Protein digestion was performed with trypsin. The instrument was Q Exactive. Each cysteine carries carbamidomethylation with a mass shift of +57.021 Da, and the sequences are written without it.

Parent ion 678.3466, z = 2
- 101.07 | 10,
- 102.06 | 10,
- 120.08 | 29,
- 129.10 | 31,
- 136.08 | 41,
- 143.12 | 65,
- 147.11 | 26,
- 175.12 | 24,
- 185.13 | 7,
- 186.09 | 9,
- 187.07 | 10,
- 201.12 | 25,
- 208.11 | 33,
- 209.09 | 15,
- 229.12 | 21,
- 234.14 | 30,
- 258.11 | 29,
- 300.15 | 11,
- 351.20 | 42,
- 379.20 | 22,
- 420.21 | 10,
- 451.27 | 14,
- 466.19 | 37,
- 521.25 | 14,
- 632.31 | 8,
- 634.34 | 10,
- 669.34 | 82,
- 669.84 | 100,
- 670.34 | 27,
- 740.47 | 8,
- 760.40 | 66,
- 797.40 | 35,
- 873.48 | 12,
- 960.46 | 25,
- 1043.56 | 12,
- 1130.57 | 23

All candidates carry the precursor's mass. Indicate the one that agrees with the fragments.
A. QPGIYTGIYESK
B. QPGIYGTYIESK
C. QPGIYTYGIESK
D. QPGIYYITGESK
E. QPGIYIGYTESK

Result: D, QPGIYYITGESK. Matched ions (b and y): 5 for A, 5 for B, 5 for C, 8 for D and 5 for E.

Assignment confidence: almost certain, 99%
Fragment annotation:
m/z 101.07: a1+
m/z 102.06: E immonium
m/z 129.10: y1-H2O+
m/z 136.08: Y immonium
m/z 147.11: y1+
m/z 187.07: int GE
m/z 208.11: b2-H2O+
m/z 209.09: b2-NH3+
m/z 234.14: y2+
m/z 379.20: b4-NH3+
m/z 420.21: y4+
m/z 521.25: y5+
m/z 634.34: y6+
m/z 669.34: prec-H2O++
m/z 669.84: prec-H2O++ isotope
m/z 797.40: y7+
m/z 960.46: y8+
m/z 1130.57: y10+